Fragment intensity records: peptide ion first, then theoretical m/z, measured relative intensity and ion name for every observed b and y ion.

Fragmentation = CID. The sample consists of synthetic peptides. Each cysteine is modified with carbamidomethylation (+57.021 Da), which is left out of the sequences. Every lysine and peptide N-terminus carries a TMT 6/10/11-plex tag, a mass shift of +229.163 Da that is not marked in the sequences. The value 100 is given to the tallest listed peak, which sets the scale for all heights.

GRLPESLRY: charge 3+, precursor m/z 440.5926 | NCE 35
(182.081, 14)(y(1)) (222.150, 79)(b(2)^2) (278.692, 21)(b(3)^2) (287.192, 14)(b(1)) (391.740, 93)(b(5)^2)
(451.266, 14)(y(3)) (491.798, 93)(b(7)^2) (538.298, 100)(y(4)) (569.848, 7)(b(8)^2) (667.341, 29)(y(5))
(764.394, 36)(y(6)) (877.478, 7)(y(7))

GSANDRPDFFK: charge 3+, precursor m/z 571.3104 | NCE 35
(374.224, 2)(b(2)) (376.276, 9)(y(1)) (415.720, 20)(b(6)^2) (441.750, 3)(y(5)^2) (445.261, 3)(b(3))
(519.800, 21)(y(6)^2) (521.759, 100)(b(8)^2) (523.344, 19)(y(2)) (559.304, 6)(b(4)) (595.294, 3)(b(9)^2)
(668.828, 5)(b(10)^2) (670.413, 51)(y(3)) (674.331, 22)(b(5)) (713.370, 2)(y(10)^2) (785.440, 4)(y(4))
(882.492, 15)(y(5))

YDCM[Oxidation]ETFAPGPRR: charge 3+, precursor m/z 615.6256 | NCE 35
(291.677, 25)(y(5)^2) (451.254, 100)(y(8)^2) (508.260, 75)(b(2)) (582.347, 50)(y(5)) (669.308, 100)(y(11)^2)
(835.879, 25)(b(12)^2)

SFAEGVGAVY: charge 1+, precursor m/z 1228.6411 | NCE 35
(464.271, 7)(b(2)) (535.308, 11)(b(3)) (664.350, 31)(b(4)) (721.372, 35)(b(5)) (820.440, 50)(b(6))
(877.462, 38)(b(7)) (948.499, 91)(b(8)) (1047.567, 100)(b(9))

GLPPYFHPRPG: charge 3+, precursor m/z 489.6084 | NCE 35
(173.092, 2)(y(2)) (282.156, 17)(y(5)^2) (329.193, 1)(y(3)) (355.690, 12)(y(6)^2) (400.276, 28)(b(2))
(426.246, 100)(y(4)) (437.222, 12)(y(7)^2) (497.328, 3)(b(3)) (521.290, 48)(b(7)^2) (534.275, 6)(y(9)^2)
(563.305, 28)(y(5)) (647.867, 15)(b(9)^2) (710.373, 14)(y(6)) (757.445, 23)(b(5)) (873.437, 2)(y(7))
(904.513, 24)(b(6)) (970.489, 1)(y(8))

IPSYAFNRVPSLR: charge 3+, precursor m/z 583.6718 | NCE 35
(175.119, 4)(y(1)) (188.121, 1)(y(3)^2) (288.203, 2)(y(2)) (343.254, 19)(b(1)) (364.232, 2)(y(6)^2)
(375.235, 1)(y(3)) (421.254, 1)(y(7)^2) (472.288, 18)(y(4)) (494.788, 4)(y(8)^2) (527.339, 7)(b(3))
(530.307, 2)(y(9)^2) (571.356, 11)(y(5)) (589.830, 11)(b(8)^2) (611.838, 2)(y(10)^2) (639.364, 10)(b(9)^2)
(655.354, 1)(y(11)^2) (687.890, 2)(b(10)^2) (690.402, 8)(b(4)) (703.881, 100)(y(12)^2) (727.457, 1)(y(6))
(731.406, 17)(b(11)^2) (761.440, 16)(b(5)) (787.948, 31)(b(12)^2) (908.508, 2)(b(6))

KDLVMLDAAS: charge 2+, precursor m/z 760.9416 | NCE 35
(523.328, 14)(b(5)^2) (579.870, 9)(b(6)^2) (587.428, 1)(b(1)) (637.383, 100)(b(7)^2) (672.902, 65)(b(8)^2)
(702.455, 8)(b(2)) (708.420, 65)(b(9)^2) (815.539, 1)(b(3)) (914.608, 4)(b(4)) (1045.648, 2)(b(5))
(1158.732, 1)(b(6)) (1273.759, 1)(b(7))

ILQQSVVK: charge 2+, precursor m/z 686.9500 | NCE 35
(331.226, 1)(y(4)^2) (343.254, 59)(b(1)) (376.276, 62)(y(1)) (456.338, 49)(b(2)) (475.344, 55)(y(2))
(574.413, 22)(y(3)) (584.397, 51)(b(3)) (661.445, 58)(y(4)) (712.456, 36)(b(4)) (789.503, 40)(y(5))
(799.488, 28)(b(5)) (898.556, 41)(b(6)) (917.562, 50)(y(6)) (997.624, 53)(b(7)) (1030.646, 100)(y(7))